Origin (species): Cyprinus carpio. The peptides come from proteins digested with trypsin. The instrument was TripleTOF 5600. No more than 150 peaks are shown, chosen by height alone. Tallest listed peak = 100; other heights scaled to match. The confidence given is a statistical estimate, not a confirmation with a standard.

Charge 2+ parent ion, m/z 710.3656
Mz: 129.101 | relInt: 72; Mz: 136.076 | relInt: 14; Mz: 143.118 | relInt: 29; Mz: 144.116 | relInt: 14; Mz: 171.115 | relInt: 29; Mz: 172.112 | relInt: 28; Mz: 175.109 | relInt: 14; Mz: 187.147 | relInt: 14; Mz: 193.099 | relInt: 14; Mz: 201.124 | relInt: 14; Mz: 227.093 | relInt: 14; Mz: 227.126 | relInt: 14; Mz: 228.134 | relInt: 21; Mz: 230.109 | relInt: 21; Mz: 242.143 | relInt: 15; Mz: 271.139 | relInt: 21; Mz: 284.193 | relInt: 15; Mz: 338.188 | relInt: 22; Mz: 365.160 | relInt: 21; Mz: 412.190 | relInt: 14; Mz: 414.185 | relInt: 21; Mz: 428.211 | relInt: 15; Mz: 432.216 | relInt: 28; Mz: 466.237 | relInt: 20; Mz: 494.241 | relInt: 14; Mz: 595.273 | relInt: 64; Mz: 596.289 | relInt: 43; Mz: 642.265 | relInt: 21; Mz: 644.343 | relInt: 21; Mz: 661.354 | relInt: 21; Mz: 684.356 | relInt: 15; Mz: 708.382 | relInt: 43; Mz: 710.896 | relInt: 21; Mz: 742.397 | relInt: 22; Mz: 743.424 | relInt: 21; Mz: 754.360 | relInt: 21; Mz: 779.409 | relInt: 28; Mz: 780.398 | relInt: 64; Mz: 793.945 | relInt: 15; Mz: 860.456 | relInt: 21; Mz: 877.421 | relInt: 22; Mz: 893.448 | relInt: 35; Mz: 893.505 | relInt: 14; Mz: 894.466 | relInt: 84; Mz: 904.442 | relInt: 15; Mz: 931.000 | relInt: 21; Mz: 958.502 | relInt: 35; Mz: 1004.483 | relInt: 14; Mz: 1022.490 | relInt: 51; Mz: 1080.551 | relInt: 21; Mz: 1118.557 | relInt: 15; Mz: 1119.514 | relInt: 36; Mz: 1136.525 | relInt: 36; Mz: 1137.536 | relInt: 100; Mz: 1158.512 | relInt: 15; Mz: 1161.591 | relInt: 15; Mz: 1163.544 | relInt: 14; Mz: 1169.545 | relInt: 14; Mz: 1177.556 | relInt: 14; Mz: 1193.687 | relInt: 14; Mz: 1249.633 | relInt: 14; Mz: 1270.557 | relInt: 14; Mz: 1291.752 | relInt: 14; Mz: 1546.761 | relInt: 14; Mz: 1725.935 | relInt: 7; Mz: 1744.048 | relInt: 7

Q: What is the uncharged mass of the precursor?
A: 1418.717 Da [(m/z − 1.00728) × 2].

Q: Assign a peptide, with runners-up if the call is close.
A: GLIDQNAIEQYR [secure, 99%]

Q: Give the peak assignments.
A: 338.188 y2, 466.237 y3, 595.273 y4, 708.382 y5, 779.409 y6, 893.448 y7, 1136.525 y9, 1249.633 y10, 171.115 b2, 284.193 b3, 1004.483 y8-NH3, 1119.514 y9-NH3, 143.118 a2, 428.211 int NAIE, 136.076 immonium Y

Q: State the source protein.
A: Plectin b (A0A8C1P1H9), residues 5537 to 5548; it is shared, with other genes numbering 15.